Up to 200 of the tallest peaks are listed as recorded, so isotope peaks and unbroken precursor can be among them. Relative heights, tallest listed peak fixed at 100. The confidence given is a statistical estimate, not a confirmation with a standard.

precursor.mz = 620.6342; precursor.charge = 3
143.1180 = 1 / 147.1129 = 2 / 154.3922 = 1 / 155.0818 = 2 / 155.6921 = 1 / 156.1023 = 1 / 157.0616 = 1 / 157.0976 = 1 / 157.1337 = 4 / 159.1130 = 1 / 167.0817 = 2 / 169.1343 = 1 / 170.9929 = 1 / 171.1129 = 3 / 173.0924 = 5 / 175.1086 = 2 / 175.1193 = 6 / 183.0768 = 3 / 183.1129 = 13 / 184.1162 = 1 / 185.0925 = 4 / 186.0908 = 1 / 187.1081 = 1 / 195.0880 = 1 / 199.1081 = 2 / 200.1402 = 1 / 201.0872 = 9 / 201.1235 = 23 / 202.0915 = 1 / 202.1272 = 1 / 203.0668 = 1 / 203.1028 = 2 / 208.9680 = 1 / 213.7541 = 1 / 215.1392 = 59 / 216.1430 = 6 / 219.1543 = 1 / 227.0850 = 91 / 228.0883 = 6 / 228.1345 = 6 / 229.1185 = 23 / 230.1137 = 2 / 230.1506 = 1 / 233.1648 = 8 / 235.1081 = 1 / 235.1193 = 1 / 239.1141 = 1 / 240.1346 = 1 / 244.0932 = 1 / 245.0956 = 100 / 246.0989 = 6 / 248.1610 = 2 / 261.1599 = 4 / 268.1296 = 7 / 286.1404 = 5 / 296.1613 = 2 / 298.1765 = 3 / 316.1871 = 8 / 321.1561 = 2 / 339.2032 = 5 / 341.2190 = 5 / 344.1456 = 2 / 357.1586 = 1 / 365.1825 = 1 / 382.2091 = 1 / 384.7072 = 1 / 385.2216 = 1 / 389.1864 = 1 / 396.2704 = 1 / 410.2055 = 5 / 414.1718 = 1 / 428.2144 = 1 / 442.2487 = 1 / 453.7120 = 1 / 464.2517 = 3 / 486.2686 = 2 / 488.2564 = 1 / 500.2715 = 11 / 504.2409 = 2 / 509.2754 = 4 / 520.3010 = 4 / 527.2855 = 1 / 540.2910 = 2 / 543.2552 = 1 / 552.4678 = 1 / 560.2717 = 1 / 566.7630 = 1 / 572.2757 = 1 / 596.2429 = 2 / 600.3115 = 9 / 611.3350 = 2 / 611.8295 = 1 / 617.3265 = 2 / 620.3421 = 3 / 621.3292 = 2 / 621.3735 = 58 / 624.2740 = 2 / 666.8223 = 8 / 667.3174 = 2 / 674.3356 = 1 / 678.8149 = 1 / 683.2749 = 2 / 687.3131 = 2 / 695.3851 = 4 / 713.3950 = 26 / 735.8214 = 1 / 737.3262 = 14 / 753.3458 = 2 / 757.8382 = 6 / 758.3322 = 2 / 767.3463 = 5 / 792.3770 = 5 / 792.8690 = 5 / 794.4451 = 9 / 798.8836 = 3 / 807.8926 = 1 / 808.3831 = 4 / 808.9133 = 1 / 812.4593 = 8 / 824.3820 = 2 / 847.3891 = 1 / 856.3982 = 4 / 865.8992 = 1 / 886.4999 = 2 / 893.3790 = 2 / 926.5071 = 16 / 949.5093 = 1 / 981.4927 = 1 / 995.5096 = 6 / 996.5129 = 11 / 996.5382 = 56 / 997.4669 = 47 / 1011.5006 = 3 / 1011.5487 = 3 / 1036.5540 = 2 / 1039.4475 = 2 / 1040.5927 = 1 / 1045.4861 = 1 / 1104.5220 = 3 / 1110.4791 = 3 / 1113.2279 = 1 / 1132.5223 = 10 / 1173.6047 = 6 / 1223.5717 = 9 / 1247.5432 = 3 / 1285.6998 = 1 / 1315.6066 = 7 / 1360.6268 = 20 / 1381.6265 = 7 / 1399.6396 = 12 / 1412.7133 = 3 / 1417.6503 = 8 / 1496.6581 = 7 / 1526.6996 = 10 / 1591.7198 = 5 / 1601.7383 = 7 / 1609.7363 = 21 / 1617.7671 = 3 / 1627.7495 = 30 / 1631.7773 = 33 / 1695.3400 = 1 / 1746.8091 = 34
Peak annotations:
m/z 215.1392: y2 +PV
m/z 316.1871: y3 +T
m/z 500.2715: y5 +PS
m/z 949.5093: y9
m/z 1173.6047: y11 +HS
m/z 1631.7773: y15
m/z 1746.8091: y16 +D
m/z 229.1185: b2 +LD
m/z 1223.5717: b11
m/z 1360.6268: b12 +H
m/z 298.1765: y3-H2O
m/z 410.2055: y8-NH3++
m/z 893.3790: b8-H2O
m/z 1526.6996: b14-H2O
m/z 1627.7495: b15-H2O
m/z 201.1235: a2
m/z 268.1296: int. PST-H2O
m/z 286.1404: int. PST
m/z 202.1272: a2 isotope
m/z 216.1430: y2 isotope
Peptide call: LDSDQQHSLQAHPSTPV
Reliability: 98%
Other possibilities: n/a
Chemical formula: C78H122N24O29; Precursor error: -0.1 ppm; Cleavages seen: 8 of 16; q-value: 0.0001; Protein match: Lysine-specific demethylase 9 (Rsbn1, Q80T69); Protein positions: 779-795; Species: Mus musculus; Observed mass: 1858.881 Da; Residues the ladder does not order: S3-Q6, H7-S8, L9-A11, P13-S14, P16-V17

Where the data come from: The analysed material came from Mus musculus. Recorded for this sample: material: RNA pull-down eluate from differentiated neuronal cell lysate; extract: desthiobiotinylated RNA affinity purification. Digestion enzyme: trypsin. Acquired on Q Exactive HF. The software merged each recognised isotope cluster into one peak at charge 1.